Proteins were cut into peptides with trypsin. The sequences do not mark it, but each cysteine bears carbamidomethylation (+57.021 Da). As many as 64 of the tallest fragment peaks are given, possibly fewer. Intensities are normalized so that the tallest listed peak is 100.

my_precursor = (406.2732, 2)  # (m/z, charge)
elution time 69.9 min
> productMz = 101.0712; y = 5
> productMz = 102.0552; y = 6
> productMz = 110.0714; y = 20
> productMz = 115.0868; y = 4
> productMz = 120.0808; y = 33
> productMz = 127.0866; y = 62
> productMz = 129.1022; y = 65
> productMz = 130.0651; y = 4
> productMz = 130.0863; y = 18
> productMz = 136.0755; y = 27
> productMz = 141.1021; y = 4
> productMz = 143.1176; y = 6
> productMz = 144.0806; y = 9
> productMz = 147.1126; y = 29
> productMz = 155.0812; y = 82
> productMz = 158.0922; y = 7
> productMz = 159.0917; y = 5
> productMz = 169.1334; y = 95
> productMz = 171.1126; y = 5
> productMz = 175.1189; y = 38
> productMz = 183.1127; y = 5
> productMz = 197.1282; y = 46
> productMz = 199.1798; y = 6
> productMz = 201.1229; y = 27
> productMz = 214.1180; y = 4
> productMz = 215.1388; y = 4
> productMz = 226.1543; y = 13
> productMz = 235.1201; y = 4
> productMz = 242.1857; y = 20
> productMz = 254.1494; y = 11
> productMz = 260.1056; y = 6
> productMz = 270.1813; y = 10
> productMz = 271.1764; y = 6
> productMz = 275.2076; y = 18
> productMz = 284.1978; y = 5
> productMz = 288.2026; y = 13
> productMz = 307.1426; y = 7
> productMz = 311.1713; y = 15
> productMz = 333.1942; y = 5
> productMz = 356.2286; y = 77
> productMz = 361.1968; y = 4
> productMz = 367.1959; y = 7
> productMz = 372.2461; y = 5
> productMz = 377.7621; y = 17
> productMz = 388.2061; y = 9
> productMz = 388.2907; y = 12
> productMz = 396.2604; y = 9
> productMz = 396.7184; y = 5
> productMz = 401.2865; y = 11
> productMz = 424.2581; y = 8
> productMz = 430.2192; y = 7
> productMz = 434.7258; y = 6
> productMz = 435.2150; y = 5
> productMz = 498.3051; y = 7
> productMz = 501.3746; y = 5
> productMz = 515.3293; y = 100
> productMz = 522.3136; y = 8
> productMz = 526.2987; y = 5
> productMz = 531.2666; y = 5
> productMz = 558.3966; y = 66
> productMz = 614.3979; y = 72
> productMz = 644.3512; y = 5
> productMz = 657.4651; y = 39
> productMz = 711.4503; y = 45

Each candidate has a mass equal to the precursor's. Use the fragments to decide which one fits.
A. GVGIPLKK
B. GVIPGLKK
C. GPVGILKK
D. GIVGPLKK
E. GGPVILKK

GPVGILKK, candidate C. b and y ions matched: 6 for A, 6 for B, 11 for C, 7 for D and 7 for E.

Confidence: 0.99
Fragment assignments: {"a2": 127.09, "y1-H2O": 129.10, "y1-NH3": 130.09, "y1": 147.11, "b2": 155.08, "a3": 226.15, "b3": 254.15, "int. VGI": 270.18, "y2": 275.21, "int. GIL": 284.20, "b4": 311.17, "y7²⁺": 377.76, "y3": 388.29, "a5": 396.26, "b5": 424.26, "y4": 501.37, "y5": 558.40, "y6": 657.47}